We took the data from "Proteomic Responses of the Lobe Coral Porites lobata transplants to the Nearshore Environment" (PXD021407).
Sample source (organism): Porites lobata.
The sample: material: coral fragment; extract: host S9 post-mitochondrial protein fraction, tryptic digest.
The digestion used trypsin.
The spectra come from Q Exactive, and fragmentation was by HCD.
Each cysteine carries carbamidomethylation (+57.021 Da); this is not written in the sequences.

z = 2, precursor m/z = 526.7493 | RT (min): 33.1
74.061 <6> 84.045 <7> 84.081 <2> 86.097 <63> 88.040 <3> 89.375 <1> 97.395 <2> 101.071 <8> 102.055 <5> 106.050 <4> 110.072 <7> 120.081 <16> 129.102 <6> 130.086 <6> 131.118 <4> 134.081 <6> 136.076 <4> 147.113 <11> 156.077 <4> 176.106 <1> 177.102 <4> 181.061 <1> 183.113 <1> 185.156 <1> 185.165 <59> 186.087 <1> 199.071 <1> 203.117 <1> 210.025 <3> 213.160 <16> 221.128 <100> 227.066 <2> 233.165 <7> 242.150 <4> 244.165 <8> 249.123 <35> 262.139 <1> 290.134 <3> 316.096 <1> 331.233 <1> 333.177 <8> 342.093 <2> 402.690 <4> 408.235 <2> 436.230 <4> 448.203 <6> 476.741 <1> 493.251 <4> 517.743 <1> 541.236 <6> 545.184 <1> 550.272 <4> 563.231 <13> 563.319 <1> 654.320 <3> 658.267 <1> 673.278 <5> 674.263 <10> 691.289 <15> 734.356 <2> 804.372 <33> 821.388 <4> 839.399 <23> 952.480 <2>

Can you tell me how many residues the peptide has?
The peptide is 9 residues long.

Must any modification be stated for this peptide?
No, none to report.

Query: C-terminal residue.
K, that is, lysine.

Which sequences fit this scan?
1. TFIQDDADK [0.99]

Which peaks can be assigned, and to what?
[(147.113, "y1 +K"), (262.139, "y2 +D"), (333.177, "y3 +A"), (448.203, "y4 +D"), (563.231, "y5 +D"), (691.289, "y6 +Q"), (804.372, "y7 +I"), (402.690, "y7^2"), (249.123, "b2 +TF"), (129.102, "y1-H2O"), (130.086, "y1-NH3"), (673.278, "y6-H2O"), (674.263, "y6-NH3"), (74.061, "a1"), (221.128, "a2"), (517.743, "parent-H2O^2"), (242.150, "IQ internal"), (84.045, "Imm-Q-NH3"), (84.081, "Imm-K-NH3"), (86.097, "Imm-L/I"), (88.040, "Imm-D"), (101.071, "Imm-Q"), (120.081, "Imm-F")]

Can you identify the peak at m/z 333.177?
What appears at m/z 333.177 is y3, namely the last 3 residues (ADK), charge 1+.